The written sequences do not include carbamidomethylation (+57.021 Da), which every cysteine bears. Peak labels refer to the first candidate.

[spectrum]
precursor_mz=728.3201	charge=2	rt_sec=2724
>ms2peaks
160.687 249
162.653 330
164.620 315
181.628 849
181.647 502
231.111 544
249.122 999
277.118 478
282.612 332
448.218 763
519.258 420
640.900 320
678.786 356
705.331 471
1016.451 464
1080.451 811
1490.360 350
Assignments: 448.218 (y3+); 519.258 (y4+); 705.331 (y5+); 1080.451 (y8+); 277.118 (b2+); 1016.451 (y8-CH4SO+); 249.122 (a2+)
Likeliest peptide: EFVNNM[Oxidation]WAWDK
Estimated probability: 99%
Other contenders: none found
Formula: C67H90N16O19S
Calculated mass: 1454.6289 Da
Mass error: -2.2 ppm
Species: Saccharomyces cerevisiae
Precursor neutral mass: 1454.626 Da
Order not fixed by the main ion series: E1-F2, N4-M6, W9-K11

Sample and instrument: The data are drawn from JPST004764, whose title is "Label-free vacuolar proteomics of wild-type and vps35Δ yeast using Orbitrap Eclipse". Sample species: Saccharomyces cerevisiae. Experimental condition: strain: BY4741; material: isolated vacuoles; genotype: wild type; time: stationary phase. Digestion of the proteins employed trypsin. Note that the data were acquired on Orbitrap Eclipse with HCD fragmentation.